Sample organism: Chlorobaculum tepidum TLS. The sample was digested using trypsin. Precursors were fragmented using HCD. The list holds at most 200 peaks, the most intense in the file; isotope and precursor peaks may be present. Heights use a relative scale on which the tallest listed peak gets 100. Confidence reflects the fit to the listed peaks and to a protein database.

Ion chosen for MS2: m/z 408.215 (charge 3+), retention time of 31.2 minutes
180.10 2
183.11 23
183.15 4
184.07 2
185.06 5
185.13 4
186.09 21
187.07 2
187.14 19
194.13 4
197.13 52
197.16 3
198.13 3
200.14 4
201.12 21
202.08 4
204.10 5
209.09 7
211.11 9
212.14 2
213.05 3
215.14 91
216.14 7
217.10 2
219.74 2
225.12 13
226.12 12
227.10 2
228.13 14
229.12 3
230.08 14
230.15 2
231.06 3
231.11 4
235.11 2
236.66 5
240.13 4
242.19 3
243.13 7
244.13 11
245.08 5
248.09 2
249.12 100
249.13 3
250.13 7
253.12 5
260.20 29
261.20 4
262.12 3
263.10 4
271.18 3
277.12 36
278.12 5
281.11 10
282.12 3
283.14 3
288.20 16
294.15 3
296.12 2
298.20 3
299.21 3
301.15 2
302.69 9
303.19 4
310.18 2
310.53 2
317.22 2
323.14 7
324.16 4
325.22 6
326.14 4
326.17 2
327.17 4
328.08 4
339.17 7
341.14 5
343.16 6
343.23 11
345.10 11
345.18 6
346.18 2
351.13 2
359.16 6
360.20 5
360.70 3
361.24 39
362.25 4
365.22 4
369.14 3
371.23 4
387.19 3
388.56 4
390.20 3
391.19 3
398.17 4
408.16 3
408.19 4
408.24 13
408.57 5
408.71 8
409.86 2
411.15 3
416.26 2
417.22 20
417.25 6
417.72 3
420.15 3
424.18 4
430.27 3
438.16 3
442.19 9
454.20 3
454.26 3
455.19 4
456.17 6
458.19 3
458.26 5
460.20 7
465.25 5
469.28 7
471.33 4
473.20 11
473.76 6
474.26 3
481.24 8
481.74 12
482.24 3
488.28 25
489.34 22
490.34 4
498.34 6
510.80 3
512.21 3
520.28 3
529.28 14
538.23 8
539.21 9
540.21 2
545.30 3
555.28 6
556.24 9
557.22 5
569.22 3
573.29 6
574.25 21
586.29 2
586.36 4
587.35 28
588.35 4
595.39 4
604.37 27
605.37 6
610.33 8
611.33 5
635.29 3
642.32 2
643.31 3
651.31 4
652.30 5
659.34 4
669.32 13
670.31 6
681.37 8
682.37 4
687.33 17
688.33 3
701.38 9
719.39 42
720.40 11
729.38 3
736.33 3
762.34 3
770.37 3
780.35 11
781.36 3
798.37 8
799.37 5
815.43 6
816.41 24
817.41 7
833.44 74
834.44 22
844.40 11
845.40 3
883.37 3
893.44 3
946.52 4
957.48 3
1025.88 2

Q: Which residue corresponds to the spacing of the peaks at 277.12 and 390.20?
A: The distance between the peaks is 113.08, which fits the residue mass of leucine or isoleucine (L/I), 113.08.

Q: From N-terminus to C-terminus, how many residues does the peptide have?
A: 10 amino acid residues.

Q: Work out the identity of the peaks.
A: y2 at 260.20; y3 at 361.24; y4 at 489.34; y5 at 604.37; y5^2 at 302.69; y6 at 719.39; y6^2 at 360.20; y7 at 833.44; y7^2 at 417.22; y8 at 946.52; y8^2 at 473.76; b2 at 277.12; b3 at 390.20; y2-H2O at 242.19; y3-H2O at 343.23; y4-H2O at 471.33; y4-NH3^2 at 236.66; y5-H2O at 586.36; y6-H2O at 701.38; y7-H2O at 815.43; y7-NH3 at 816.41; y8-NH3^2 at 465.25; y9-H2O^2 at 529.28; a2 at 249.12; TI-CO internal at 187.14; TI-H2O internal at 197.13; LN-CO internal at 200.14; ND-CO internal at 202.08; KT-H2O internal at 212.14; TI internal at 215.14; EL-H2O internal at 225.12; LN internal at 228.13; ND internal at 230.08; KT internal at 230.15; DD internal at 231.06; EL internal at 243.13; DK internal at 244.13; DKT-H2O internal at 327.17; LND internal at 343.16; NDD internal at 345.10; DKT internal at 345.18; DDK internal at 359.16; LNDD internal at 458.19; DKTI internal at 458.26; DDKT internal at 460.20; NDDK internal at 473.20; TI-H2O internal+i at 198.13; TI internal+i at 216.14; a2+i at 250.13; y2+i at 261.20; b2+i at 278.12; y5^2+i at 303.19; DKT internal+i at 346.18; y6^2+i at 360.70; y3+i at 362.25; y7^2+i at 417.72; y8^2+i at 474.26; y4+i at 490.34; y5+i at 605.37; y6+i at 720.40; y7-NH3+i at 817.41; y7+i at 834.44

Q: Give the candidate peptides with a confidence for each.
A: {"FELNDDKTIK": "99%"}